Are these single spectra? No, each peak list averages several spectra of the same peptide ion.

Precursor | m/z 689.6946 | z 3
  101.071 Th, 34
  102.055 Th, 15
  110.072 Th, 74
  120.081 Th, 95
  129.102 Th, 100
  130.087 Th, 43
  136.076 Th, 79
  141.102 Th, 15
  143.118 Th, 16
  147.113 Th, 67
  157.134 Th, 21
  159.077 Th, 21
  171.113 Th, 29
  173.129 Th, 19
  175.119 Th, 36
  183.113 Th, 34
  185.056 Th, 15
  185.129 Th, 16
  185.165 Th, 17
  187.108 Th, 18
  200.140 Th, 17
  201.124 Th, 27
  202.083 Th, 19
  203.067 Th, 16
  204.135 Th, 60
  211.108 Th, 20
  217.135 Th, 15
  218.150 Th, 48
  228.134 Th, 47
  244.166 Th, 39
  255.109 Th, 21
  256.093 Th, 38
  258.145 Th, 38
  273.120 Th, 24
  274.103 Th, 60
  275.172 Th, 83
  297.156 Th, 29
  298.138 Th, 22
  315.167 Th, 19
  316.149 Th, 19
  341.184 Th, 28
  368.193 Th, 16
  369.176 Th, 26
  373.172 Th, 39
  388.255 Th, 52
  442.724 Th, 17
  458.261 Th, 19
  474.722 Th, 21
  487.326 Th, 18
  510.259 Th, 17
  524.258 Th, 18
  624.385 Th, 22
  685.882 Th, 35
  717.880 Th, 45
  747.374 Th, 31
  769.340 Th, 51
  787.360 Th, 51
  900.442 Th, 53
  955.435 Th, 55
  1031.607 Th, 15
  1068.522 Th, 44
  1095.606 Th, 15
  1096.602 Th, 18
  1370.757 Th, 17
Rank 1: LN[+0.9840]SAVFPGGQGGPLM[+15.9949]HVIAGK
ID confidence: highly likely
PTMs: deamidation on N2 and oxidation on M15
Matched intensity: 61%
Taxon: Escherichia coli
Order taken from the database: L1-S3, A4-F6, P7-Q10, G11-M15
Fragment matches: y(1) (147.113), y(2) (204.135), y(3) (275.172), y(4) (388.255), y(5) (487.326), y(5)²⁺ (244.166), y(6) (624.385), y(11) (1095.606), y(15)²⁺ (717.880), b(3) (316.149), y(1)-H2O (129.102), y(1)-NH3 (130.087), y(2)-NH3 (187.108), y(3)-NH3 (258.145), y(11)-CH4SO (1031.607), y(15)-CH4SO (1370.757), y(15)-CH4SO²⁺ (685.882), b(2)-H2O (211.108), b(3)-H2O (298.138), b(4)-H2O (369.176), b(12)-H2O (1068.522), a(2) (201.124), internal AV-CO (143.118), internal IA-CO (157.134), internal SA (159.077), internal AV (171.113), internal N[+0.9840]S-H2O (185.056), internal IA (185.129), internal N[+0.9840]S (203.067), internal N[+0.9840]SA-H2O (256.093), internal N[+0.9840]SA (274.103), internal N[+0.9840]SAV (373.172), imm(Q) (101.071), imm(H) (110.072), imm(F) (120.081), y(11)+i (1096.602)

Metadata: Species of origin: Escherichia coli. Fragment ions were generated by HCD.